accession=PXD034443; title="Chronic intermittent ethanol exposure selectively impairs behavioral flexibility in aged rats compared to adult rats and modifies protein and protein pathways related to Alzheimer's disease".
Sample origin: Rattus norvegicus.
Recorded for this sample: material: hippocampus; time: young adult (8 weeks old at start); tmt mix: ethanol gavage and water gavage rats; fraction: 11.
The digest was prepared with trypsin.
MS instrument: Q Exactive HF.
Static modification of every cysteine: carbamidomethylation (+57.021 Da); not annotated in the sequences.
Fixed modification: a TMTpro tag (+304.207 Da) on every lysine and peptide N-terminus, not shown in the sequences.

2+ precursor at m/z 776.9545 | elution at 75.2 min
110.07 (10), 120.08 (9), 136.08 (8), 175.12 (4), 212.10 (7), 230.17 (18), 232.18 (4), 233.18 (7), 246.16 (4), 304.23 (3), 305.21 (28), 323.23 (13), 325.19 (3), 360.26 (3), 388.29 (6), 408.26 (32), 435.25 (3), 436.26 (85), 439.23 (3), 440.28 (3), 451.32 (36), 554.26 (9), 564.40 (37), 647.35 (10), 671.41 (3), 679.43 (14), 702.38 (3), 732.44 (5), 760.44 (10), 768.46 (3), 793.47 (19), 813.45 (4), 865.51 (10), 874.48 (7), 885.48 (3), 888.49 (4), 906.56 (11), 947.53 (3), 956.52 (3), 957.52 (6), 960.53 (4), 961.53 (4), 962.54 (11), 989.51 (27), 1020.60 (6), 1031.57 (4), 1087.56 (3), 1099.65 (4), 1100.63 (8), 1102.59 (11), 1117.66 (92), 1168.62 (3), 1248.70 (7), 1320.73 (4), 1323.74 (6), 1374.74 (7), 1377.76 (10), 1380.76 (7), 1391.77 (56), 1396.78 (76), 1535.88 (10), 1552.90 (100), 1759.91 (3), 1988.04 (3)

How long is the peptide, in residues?
8 residues in total.

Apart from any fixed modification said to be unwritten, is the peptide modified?
No.

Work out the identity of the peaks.
451.32 = y1, 564.40 = y2, 679.43 = y3, 793.47 = y4, 906.56 = y5, 1020.60 = y6, 1117.66 = y7, 436.26 = b1, 647.35 = b3, 760.44 = b4, 874.48 = b5, 989.51 = b6, 1102.59 = b7, 1099.65 = y7-18, 1100.63 = y7-17, 408.26 = a1, 732.44 = a4, 1552.90 = precursor, 212.10 = PN internal, 325.19 = PNL internal, 439.23 = PNLN internal, 554.26 = PNLND internal, 305.21 = cleaved tag

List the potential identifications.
{"MPNLNDLK": "99%"}

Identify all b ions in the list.
b1, b3, b4, b5, b6 and b7.

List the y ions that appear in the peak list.
y1, y2, y3, y4, y5, y6 and y7.

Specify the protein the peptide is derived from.
Cyclin-dependent kinase-like 5 (Cdkl5, A0ABK0LP10), residues 990 to 997.